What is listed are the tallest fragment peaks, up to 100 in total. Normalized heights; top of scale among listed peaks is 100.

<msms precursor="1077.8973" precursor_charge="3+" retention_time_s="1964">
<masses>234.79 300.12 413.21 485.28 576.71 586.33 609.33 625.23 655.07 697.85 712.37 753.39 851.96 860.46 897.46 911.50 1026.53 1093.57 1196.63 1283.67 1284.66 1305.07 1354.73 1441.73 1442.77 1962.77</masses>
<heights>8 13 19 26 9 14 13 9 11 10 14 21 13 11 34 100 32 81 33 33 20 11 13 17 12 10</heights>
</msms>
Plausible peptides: {"RENGLAANAPVPSDLITASASGLDPDITPAAAR": 0.90}
Modifications: none | Calculated mass: 3230.6531 Da | Error: +5.2 ppm | Intensity explained: 76% | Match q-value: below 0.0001 | Organism: Acididesulfobacillus acetoxydans | Order taken from the database: R1-A7, N8-A9, P10-V11, P12-L15, I16-T17, S19-A20, G22-L23, P25-I27, P29-R33
Labelled peaks: 911.50 = y9, 1093.57 = b11, 897.46 = b9, 1196.63 = y12, 1283.67 = y13, 1026.53 = y10, 485.28 = y5, 753.39 = b15++, 413.21 = int. PSDL, 1441.73 = y15, 712.37 = b7, 586.33 = y6, 300.12 = int. PSD, 860.46 = b17++

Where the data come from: Species of origin: Acididesulfobacillus acetoxydans. Proteolysis was carried out with trypsin. These are HCD spectra acquired on Orbitrap Exploris 480.